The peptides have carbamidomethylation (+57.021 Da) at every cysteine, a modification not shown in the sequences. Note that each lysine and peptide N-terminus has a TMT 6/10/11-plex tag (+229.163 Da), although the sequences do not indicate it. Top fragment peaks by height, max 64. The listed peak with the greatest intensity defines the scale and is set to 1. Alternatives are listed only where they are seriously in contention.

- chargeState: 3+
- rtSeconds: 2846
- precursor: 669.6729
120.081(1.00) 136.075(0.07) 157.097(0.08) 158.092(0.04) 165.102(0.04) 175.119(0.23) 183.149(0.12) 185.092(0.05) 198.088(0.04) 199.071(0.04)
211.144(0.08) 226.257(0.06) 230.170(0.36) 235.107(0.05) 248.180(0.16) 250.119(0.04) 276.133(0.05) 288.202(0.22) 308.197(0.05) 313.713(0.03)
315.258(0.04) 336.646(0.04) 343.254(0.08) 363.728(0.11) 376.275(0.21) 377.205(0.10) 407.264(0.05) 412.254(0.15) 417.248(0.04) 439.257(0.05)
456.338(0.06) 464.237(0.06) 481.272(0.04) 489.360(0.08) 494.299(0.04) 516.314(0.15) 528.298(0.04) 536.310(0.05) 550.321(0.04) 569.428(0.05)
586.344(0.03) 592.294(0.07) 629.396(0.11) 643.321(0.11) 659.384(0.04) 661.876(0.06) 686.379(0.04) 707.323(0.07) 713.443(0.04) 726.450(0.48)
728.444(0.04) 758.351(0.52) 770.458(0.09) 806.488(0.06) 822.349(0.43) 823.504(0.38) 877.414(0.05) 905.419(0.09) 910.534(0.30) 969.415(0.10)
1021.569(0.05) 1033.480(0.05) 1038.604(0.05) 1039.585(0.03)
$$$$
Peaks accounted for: 120.081 imm(F), 157.097 int SP-CO, 158.092 y1-NH3, 175.119 y1, 183.149 int PI-CO, 185.092 int SP, 211.144 int PI, 230.170 cleaved tag, 276.133 int FQ, 288.202 y2, 308.197 int PPI, 363.728 y6 2+, 377.205 b1, 407.264 int PPIV, 412.254 y7 2+, 417.248 y3, 439.257 int PIVE, 464.237 b2, 516.314 y4, 528.298 b3-CH4SO, 536.310 int PPIVE, 592.294 b3, 629.396 y5, 643.321 b4-CH4SO, 707.323 b4, 726.450 y6, 758.351 b5-CH4SO, 822.349 b5, 823.504 y7, 905.419 b6-CH4SO, 910.534 y8, 969.415 b6, 1021.569 y9-NH3, 1033.480 b7-CH4SO
Candidates:
- M[Oxidation]SQDDFQSPPIVELR, probability 0.99
Modifications: oxidation on M1; Elemental formula: C84[13C]4H140N21[15N]O29S; Matched intensity: 77%; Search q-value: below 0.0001; From protein: Engulfment and cell motility protein 2 (ELMO2, Q96JJ3); Residues: 516-530; Taxon: Homo sapiens; Order not fixed by the main ion series: none

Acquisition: The material is from Homo sapiens. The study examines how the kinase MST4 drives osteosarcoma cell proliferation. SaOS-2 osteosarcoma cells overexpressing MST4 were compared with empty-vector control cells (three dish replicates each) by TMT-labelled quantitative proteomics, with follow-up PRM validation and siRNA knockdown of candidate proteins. Experimental condition: strain: SaOS-2; material: osteosarcoma cells; tmt mix: MST4 overexpression and empty vector control, three replicates each. Digestion enzyme: trypsin. Mass spectrometer Orbitrap Fusion, fragmentation HCD.